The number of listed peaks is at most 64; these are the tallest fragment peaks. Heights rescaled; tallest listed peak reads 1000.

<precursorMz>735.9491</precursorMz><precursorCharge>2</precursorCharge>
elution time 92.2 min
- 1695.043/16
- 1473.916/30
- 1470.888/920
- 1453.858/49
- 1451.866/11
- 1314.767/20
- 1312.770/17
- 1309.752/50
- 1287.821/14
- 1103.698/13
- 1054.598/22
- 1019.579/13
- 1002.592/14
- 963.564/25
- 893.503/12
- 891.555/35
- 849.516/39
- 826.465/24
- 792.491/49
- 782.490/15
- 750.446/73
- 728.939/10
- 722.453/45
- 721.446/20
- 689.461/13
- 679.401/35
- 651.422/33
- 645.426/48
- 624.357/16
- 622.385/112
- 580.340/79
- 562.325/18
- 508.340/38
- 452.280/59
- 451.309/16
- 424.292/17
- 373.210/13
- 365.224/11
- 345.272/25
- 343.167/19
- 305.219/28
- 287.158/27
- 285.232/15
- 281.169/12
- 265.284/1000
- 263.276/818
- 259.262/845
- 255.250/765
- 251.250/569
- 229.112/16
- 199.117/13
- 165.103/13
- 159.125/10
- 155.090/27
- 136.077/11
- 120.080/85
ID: (tmtpro)-FQVAVNGK(tmtpro)
Match probability: 0.90
Explained intensity: 27%
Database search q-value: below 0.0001
From protein: Galectin (Lgals8, G3HWD9)
Observed mass: 1469.884 Da
Annotated peaks:
- parent, 1470.888
- y3, 622.385
- imm. F, 120.080
- b2, 580.340
- b4, 750.446
- b1, 452.280
- y5, 792.491
- a4, 722.453
- b5, 849.516
- y2, 508.340
- y6, 891.555
- b3, 679.401
- a3, 651.422
- b6, 963.564
- y4, 721.446
- b2-H2O, 562.325
- a1, 424.292
- y7-NH3, 1002.592

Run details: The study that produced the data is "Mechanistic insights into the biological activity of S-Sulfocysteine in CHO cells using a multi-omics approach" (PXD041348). Biological source: Cricetulus griseus. Experimental condition: run type: fraction series; strain: CHO-K1 GS; material: cells; extract: tryptic peptides, high pH reversed-phase fraction; fraction: fraction 4. For digestion, trypsin was used. Spectrometer: timsTOF Pro.